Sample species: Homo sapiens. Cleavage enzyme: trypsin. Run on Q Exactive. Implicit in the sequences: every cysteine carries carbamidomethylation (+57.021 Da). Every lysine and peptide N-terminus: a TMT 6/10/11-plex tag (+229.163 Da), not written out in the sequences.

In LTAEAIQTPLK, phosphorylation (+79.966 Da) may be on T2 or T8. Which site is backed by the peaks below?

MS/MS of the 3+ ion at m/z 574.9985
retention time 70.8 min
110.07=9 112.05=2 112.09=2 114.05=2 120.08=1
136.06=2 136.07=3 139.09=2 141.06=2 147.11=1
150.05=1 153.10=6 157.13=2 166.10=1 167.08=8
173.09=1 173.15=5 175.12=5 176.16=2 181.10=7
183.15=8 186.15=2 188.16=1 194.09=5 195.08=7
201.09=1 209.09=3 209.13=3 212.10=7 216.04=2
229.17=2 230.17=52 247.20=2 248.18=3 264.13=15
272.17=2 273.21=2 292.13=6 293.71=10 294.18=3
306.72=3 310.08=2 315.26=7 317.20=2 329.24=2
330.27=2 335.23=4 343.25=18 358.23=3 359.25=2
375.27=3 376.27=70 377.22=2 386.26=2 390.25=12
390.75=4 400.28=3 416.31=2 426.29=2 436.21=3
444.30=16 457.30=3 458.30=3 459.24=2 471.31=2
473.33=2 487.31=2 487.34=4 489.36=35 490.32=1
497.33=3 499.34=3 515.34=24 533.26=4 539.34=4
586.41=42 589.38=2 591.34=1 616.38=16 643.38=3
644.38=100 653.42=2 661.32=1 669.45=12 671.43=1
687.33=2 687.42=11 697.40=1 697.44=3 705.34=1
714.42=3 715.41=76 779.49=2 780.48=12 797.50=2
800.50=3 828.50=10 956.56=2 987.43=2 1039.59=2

Take b3 at 515.34, b4 at 644.38 and b5 at 715.41: this evidence fits T8 and not T2. The modification is assigned to T8: LTAEAIQT[+79.9663]PLK.

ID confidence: 99%
Annotation:
376.27	y1
489.36	y2
586.41	y3
293.71	y3^2
343.25	b1
444.30	b2
515.34	b3
644.38	b4
715.41	b5
828.50	b6
956.56	b7
359.25	y1-17
669.45	y4-98
335.23	y4-98^2
797.50	y5-98
426.29	b2-18
497.33	b3-18
1039.59	b8-98
315.26	a1
416.31	a2
487.34	a3
616.38	a4
687.42	a5
800.50	a6
173.09	internal-TA
201.09	internal-AE
310.08	internal-QT[+79.9663]
230.17	tag ion